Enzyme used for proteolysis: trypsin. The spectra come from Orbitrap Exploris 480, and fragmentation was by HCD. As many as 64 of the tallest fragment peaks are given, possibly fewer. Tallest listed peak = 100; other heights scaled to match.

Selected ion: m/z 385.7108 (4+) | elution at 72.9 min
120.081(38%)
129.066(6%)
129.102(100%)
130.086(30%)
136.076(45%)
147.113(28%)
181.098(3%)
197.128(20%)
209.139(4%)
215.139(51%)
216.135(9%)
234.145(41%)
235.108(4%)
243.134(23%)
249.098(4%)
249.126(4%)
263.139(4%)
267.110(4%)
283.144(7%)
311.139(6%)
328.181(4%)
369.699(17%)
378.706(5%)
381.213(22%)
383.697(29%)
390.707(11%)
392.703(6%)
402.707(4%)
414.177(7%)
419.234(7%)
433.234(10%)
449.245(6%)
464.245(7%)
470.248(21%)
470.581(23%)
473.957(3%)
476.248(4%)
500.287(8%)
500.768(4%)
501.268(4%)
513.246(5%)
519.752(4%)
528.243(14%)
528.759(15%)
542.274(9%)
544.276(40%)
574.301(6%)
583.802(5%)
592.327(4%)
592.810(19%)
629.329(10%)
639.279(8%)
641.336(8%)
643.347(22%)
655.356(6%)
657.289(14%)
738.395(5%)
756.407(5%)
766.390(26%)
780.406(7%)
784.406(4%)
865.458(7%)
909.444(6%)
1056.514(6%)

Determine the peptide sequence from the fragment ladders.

The 4+ precursor ion, m/z 385.7108, has neutral mass 1538.814 Da.

The y-ion series, read from the C-terminus, with a start of 19.018 (water plus a proton):
y1 147.113: +128.095 = K
y2 234.145: +87.032 = S
y3 381.213: +147.068 = F
y4 544.276: +163.063 = Y
y5 643.347: +99.071 = V
y6 780.406: +137.059 = H
y7 909.444: +129.038 = E
y8 1056.514: +147.070 = F
Remainder from the last y ion to MH+: 483.31 = residues not identified by this step

Sequence with mass gaps: (483.31 Da)FEHVYFSK.

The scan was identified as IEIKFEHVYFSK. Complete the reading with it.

483.31: IEIK, 483.306 by calculation
Its calculated mass is 1538.813 Da, and the precursor gives 1538.814.

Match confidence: 0.99
What each peak is: 129.102 [y1-H2O]; 215.139 [a2]; 136.076 [imm. Y]; 234.145 [y2]; 544.276 [y4]; 120.081 [imm. F]; 130.086 [y1-NH3]; 147.113 [y1]; 243.134 [b2]; 381.213 [y3]; 643.347 [y5]; 592.810 [y9++]; 528.759 [y8++]; 390.707 [y6++]; 433.234 [y10+++]; 216.135 [y2-H2O]; 542.274 [int(KFEH)]; 283.144 [int(YF-CO)]; 414.177 [int(FEH)]; 780.406 [y6]; 909.444 [y7]; 311.139 [int(YF)]; 449.245 [b7++]; 1056.514 [y8]; 583.802 [y9-H2O++]; 513.246 [int(FEHV)]; 476.248 [y11+++]; 249.098 [int(EH-H2O)]; 263.139 [int(VY)]; 519.752 [y8-H2O++]; 235.108 [int(FS)]; 267.110 [int(EH)]